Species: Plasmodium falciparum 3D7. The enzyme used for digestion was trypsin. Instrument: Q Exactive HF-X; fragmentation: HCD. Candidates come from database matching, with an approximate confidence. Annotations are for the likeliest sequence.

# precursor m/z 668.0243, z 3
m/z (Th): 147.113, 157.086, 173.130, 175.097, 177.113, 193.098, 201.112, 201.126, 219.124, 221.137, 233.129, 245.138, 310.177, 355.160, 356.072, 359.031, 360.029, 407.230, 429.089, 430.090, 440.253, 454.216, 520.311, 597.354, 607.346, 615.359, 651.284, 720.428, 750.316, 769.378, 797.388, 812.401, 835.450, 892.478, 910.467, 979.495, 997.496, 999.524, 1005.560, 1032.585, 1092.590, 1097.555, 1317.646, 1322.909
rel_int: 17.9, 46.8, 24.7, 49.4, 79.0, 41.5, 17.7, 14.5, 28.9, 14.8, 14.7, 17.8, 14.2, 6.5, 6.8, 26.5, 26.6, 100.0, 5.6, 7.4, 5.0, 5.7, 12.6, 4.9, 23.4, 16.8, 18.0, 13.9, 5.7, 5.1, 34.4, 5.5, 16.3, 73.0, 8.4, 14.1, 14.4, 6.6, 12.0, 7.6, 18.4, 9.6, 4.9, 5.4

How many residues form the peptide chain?
Length: 18 residues.

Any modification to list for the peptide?
No modification to report.

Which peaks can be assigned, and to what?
[(147.113, "y1"), (193.098, "a2"), (310.177, "y2"), (407.230, "y3"), (520.311, "y4"), (607.346, "y5"), (720.428, "y6"), (797.388, "b7"), (835.450, "y7"), (892.478, "y8"), (910.467, "b8"), (979.495, "b9-H2O"), (997.496, "b9"), (1005.560, "y9"), (1092.590, "y10")]

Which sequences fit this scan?
GYFSKDVISLGDLSLPYK (very high)

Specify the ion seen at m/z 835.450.
The annotation at m/z 835.450 is y7, which stands for the last 7 residues (DLSLPYK), charge 1+.